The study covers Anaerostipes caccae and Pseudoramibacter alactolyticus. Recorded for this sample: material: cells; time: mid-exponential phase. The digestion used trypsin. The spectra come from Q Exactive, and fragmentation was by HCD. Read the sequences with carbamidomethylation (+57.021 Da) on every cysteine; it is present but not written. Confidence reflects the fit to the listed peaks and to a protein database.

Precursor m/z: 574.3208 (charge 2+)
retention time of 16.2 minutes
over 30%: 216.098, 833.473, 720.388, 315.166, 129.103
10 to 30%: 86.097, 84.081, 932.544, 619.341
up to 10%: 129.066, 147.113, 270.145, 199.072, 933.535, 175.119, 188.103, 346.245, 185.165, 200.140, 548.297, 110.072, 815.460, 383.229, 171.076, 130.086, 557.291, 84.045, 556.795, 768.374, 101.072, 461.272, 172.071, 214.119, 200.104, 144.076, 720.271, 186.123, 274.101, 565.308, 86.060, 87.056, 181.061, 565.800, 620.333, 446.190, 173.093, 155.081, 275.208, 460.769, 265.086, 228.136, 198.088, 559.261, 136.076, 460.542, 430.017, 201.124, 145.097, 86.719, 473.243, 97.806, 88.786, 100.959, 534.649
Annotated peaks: 147.113 -> y1 +K; 275.208 -> y2 +K; 346.245 -> y3 +A; 461.272 -> y4 +D; 619.341 -> y6 +AS; 720.388 -> y7 +T; 833.473 -> y8 +L; 932.544 -> y9 +V; 216.098 -> b2 +TN; 315.166 -> b3 +V; 129.103 -> y1-H2O; 130.086 -> y1-NH3; 815.460 -> y8-H2O; 198.088 -> b2-H2O; 199.072 -> b2-NH3; 188.103 -> a2; 145.097 -> internal TA-CO; 155.081 -> internal TA-H2O; 173.093 -> internal TA; 186.123 -> internal NV-CO; 200.140 -> internal AK; 214.119 -> internal NV; 84.081 -> K-NH3 immonium; 86.097 -> L/I immonium; 87.056 -> N immonium
Top candidate: TNVLTASDAKK (almost certain)
Modified residues: none; Calculated monoisotopic mass: 1146.6245 Da; Precursor mass error: +2.3 ppm; Intensity explained: 72%; Bonds covered: 8 of 10; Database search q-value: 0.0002; Source protein: Bacterial pre-peptidase domain protein (ANACAC_00641, B0MAR5); Position in protein: 327-337; Organism: Anaerostipes caccae; Observed mass: 1146.627 Da